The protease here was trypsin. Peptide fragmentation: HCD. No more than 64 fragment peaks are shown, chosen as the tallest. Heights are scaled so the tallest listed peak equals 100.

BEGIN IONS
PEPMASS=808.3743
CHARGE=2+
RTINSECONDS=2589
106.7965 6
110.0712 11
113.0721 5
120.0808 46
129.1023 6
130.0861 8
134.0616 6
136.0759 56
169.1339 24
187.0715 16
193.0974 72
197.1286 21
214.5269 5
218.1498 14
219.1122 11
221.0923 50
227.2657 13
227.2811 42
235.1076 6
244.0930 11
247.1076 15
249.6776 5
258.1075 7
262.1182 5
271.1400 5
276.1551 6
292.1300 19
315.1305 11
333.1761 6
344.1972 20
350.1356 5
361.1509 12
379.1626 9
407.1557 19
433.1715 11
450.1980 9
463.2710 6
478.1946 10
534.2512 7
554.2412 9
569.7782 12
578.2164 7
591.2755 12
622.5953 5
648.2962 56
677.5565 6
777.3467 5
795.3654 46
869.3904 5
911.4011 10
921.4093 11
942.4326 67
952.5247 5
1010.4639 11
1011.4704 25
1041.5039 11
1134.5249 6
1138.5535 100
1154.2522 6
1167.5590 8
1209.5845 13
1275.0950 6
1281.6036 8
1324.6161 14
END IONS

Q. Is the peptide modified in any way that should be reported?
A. No, nothing to report.

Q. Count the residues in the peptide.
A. Residue count: 16.

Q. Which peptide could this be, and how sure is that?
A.
1. GYADAPVFFGGNSDAK (confident)

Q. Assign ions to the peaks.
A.
  120.0808 imm. F
  129.1023 y1-H2O
  130.0861 y1-NH3
  136.0759 imm. Y
  169.1339 int. PV-CO
  187.0715 int. AD
  193.0974 a2
  197.1286 int. PV
  218.1498 y2
  221.0923 b2
  235.1076 int. YA
  258.1075 int. ADA
  262.1182 int. FGG
  292.1300 b3
  333.1761 y3
  344.1972 int. PVF
  350.1356 int. YAD
  379.1626 a4
  407.1557 b4
  450.1980 a5
  478.1946 b5
  534.2512 y5
  569.7782 y11²⁺
  591.2755 y6
  648.2962 y7
  777.3467 y8-H2O
  795.3654 y8
  942.4326 y9
  1041.5039 y10
  1138.5535 y11
  1209.5845 y12
  1324.6161 y13

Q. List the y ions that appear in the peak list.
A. y2, y3, y5, y6, y7, y8, y9, y10, y11, y12 and y13.

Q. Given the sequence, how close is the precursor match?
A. Since the calculated m/z is 808.3730, the error works out to +1.6 ppm.

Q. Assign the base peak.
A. Ion: y11. m/z: 1138.5535. Corresponds to the last 11 residues (PVFFGGNSDAK), charge 1+.